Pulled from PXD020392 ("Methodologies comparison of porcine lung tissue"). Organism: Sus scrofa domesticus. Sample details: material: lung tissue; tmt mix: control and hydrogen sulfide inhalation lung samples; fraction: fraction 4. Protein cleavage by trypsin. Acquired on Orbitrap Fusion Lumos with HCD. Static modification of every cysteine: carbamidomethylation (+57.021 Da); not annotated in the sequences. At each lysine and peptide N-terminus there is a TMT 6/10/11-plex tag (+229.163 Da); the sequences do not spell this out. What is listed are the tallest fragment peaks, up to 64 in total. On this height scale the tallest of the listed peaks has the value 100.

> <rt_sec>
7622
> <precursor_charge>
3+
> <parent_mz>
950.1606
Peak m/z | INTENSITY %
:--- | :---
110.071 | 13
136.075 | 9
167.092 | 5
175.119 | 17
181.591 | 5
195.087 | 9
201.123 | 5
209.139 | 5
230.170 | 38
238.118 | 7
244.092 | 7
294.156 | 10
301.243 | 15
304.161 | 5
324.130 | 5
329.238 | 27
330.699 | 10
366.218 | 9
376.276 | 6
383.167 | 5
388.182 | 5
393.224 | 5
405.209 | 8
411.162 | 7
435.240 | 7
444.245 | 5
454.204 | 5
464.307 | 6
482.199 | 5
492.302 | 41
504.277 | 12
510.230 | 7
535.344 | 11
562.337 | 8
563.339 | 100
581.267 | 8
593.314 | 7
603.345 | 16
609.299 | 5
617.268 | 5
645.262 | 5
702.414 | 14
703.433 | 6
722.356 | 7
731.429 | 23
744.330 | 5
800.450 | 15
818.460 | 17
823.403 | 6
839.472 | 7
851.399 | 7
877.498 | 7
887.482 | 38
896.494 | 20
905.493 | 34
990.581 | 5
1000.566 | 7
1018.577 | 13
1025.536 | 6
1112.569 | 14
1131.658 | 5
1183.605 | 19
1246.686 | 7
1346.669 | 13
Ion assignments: y1 at 175.119; y2 at 304.161; y3 at 405.209; y4 at 504.277; y5 at 603.345; y6 at 702.414; y7 at 839.472; y8 at 896.494; y9 at 1025.536; y10 at 1112.569; y11 at 1183.605; y12 at 1346.669; b1 at 329.238; b2 at 492.302; b3 at 563.339; b5 at 731.429; b6 at 818.460; b7 at 905.493; b8 at 1018.577; b9 at 1131.658; b10 at 1246.686; y3-NH3 at 388.182; b6-H2O at 800.450; b7-H2O at 887.482; b8-H2O at 1000.566; a1 at 301.243; a2 at 464.307; a3 at 535.344; a5 at 703.433; a7 at 877.498; a8 at 990.581; int GH-CO at 167.092; int GH at 195.087; int SL at 201.123; int DQ at 244.092; int GHV at 294.156; int EGH at 324.130; int GHVV at 393.224; int SEGH at 411.162; immonium H at 110.071; immonium Y at 136.075; whole tag at 230.170
Hits:
* VYAPASSLLDQQYASEGHVVVTER, 99%
Mods: only the fixed ones | Chemical formula: C123[13C]4H199N32[15N]O41 | Backbone bonds with an ion: 21 of 23